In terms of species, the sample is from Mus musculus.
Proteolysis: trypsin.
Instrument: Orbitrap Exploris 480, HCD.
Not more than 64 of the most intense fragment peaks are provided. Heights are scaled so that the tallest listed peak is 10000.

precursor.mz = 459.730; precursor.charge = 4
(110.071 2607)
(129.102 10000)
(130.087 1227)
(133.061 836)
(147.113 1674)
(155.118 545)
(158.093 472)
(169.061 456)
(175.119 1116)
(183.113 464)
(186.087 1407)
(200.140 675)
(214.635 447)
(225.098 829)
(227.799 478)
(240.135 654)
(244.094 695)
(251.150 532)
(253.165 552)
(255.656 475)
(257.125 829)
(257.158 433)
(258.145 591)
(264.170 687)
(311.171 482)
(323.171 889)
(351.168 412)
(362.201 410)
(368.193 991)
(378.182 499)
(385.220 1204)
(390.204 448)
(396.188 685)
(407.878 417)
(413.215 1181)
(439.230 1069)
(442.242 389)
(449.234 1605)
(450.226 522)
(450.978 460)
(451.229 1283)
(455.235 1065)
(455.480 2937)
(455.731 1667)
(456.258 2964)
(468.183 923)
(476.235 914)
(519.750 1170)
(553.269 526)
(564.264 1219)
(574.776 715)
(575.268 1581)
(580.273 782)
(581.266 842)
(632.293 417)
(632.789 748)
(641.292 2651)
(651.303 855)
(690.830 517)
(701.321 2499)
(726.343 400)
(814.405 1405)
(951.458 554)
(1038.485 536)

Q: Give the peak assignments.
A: 147.113 y1 +K, 362.201 y3 +SQ, 449.234 y4 +S, 564.264 y5 +D, 701.321 y6 +H, 351.168 y6^2+, 814.405 y7 +L, 951.458 y8 +H, 476.235 y8^2+, 1038.485 y9 +S, 519.750 y9^2+, 641.292 y11^2+ +DQ, 690.830 y12^2+ +V, 726.343 y13^2+ +A, 200.140 b2 +AK, 385.220 b4 +AN, 456.258 b5 +A, 129.102 y1-H2O, 130.087 y1-NH3, 257.158 y2-H2O, 258.145 y2-NH3, 574.776 y10-H2O^2+, 575.268 y10-NH3^2+, 632.293 y11-H2O^2+, 632.789 y11-NH3^2+, 183.113 b2-NH3, 253.165 b3-H2O, 368.193 b4-NH3, 439.230 b5-NH3, 455.235 prec-H2O^4+, 455.480 prec-NH3^4+, 158.093 internal AN-CO, 186.087 internal AN, 225.098 internal SH, 244.094 internal DQ, 251.150 internal HL, 257.125 internal ANA, 468.183 internal DQSH, 110.071 immonium H, 455.731 prec-NH3^4+ 13C

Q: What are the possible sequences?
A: {"AKANAVDQSHLHDSSQK": "99%"}

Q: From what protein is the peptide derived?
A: Phosphoinositide 3-kinase regulatory subunit 4 (Pik3r4, Q8VD65), residues 800 to 816.

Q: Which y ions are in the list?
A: y1, y3, y4, y5, y6, y7, y8, y9, y11, y12 and y13.

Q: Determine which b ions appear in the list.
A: b2, b4 and b5.